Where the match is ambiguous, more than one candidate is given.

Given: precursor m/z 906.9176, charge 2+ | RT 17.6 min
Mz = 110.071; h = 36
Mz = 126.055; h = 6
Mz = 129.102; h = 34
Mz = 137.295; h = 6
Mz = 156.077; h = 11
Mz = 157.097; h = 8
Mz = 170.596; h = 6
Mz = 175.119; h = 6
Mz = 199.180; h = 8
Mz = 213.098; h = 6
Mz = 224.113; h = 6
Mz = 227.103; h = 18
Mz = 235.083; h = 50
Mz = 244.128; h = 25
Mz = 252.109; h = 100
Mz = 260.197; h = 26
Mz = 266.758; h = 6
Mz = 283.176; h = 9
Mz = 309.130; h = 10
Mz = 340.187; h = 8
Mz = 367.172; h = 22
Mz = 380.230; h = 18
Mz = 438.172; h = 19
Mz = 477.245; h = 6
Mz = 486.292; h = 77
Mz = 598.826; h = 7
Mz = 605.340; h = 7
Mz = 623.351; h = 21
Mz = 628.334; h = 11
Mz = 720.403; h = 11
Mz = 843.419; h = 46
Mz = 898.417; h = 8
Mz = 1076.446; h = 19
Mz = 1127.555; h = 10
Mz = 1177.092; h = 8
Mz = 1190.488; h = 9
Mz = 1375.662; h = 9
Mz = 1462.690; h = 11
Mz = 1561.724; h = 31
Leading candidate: NHGETFTC(+57.02)TAAHPELK [high]
Mods: carbamidomethylation on C8; Monoisotopic mass: 1811.8261 Da; Bond coverage: 7 of 15; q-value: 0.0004; Peptide ends: one end was not made by the enzyme; Residues whose order the peaks leave open: N1-H2, T5-F6, T7-A11, P13-E14, L15-K16
Assigned peaks: imm H (110.071), y1-H2O (129.102), a2 (224.113), int PE (227.103), b2-NH3 (235.083), int TAA (244.128), b2 (252.109), y2 (260.197), b3 (309.130), int PEL (340.187), b4 (438.172), int HPEL (477.245), y4 (486.292), y5-H2O (605.340), y5 (623.351), y10 (1127.555), b11 (1190.488), y12 (1375.662), y14 (1561.724)

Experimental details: Sample from Homo sapiens. Sample details: material: sputum. The protein sample was treated with trypsin for digestion. These spectra were measured on Q Exactive HF.